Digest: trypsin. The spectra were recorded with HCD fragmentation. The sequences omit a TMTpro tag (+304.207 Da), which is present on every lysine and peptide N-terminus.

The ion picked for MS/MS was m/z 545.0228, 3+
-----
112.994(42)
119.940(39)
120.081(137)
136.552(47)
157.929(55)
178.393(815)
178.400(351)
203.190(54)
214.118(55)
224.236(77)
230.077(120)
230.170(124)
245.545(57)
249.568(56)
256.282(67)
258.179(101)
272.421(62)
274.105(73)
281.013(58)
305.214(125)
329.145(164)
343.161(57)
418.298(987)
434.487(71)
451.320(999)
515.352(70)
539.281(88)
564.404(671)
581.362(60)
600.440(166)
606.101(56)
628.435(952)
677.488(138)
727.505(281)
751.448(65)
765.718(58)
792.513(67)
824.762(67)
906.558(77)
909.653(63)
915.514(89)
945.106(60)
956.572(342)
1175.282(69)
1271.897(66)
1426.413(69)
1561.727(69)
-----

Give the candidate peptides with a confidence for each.
LPIVNDLLK
Estimated probability: 99%
Close rivals: none close

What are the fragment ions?
ion	m/z
internal-VN	214.118
internal-ND	230.077
cleaved tag	305.214
internal-VND	329.145
internal-NDL	343.161
b1	418.298
y1	451.320
b2	515.352
internal-PIVND	539.281
y2	564.404
a3	600.440
b3	628.435
y3	677.488
b4	727.505
y4	792.513
y5	906.558
b6	956.572

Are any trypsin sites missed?
Count: 0.

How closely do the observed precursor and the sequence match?
Compared with the calculated m/z (545.0230), the error amounts to -0.3 ppm.

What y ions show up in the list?
y1, y2, y3, y4 and y5.

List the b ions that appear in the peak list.
b1, b2, b3, b4 and b6.